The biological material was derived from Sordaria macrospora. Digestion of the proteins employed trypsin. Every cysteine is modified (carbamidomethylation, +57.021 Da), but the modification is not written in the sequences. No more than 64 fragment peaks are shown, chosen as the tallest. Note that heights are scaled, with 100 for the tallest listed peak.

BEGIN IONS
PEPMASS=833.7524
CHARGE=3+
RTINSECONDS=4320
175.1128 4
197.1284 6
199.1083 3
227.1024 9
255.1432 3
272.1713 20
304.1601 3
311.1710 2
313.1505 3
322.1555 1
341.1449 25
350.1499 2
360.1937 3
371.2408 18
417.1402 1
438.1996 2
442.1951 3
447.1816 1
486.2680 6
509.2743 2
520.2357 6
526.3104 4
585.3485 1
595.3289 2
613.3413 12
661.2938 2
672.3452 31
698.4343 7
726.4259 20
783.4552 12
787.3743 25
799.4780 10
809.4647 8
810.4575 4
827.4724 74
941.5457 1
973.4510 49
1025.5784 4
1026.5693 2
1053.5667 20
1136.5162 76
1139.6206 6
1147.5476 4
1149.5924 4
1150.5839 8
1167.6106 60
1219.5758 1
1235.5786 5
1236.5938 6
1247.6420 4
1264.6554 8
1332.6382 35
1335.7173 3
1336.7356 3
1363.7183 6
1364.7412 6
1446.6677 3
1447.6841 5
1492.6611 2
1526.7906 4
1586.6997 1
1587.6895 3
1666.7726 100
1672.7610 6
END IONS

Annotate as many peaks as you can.
197.1284 (int. PV), 199.1083 (int. TP), 227.1024 (int. PE), 255.1432 (y2-NH3), 272.1713 (y2), 311.1710 (int. NPV), 322.1555 (int. YW-CO), 341.1449 (int. PEN), 350.1499 (int. YW), 360.1937 (int. PVY), 371.2408 (y3), 417.1402 (int. DWD), 438.1996 (int. PENP), 442.1951 (int. TPEN), 486.2680 (y4), 509.2743 (b5-NH3), 526.3104 (b5), 585.3485 (a6), 595.3289 (b6-H2O), 613.3413 (b6), 661.2938 (int. PVYWD), 672.3452 (y5), 698.4343 (a7), 726.4259 (b7), 787.3743 (y6), 799.4780 (a8), 809.4647 (b8-H2O), 810.4575 (b8-NH3), 827.4724 (b8), 973.4510 (y7), 1025.5784 (a10), 1053.5667 (b10), 1136.5162 (y8), 1139.6206 (a11), 1149.5924 (b11-H2O), 1150.5839 (b11-NH3), 1167.6106 (b11), 1235.5786 (y9), 1247.6420 (b12-NH3), 1264.6554 (b12), 1332.6382 (y10), 1363.7183 (b13), 1446.6677 (y11), 1526.7906 (b14), 1672.7610 (y13)

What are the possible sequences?
#1 RALANSITPENPVYWDWDVPR | 0.99

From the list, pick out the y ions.
y2, y3, y4, y5, y6, y7, y8, y9, y10, y11 and y13.

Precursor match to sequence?
The expected m/z is 833.7520, making the error +0.4 ppm.

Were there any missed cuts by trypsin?
Yes, 1; the enzyme did not cut after R1.

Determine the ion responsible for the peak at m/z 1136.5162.
m/z 1136.5162 is assigned as y8, that is, the last 8 residues (YWDWDVPR), charge 1+.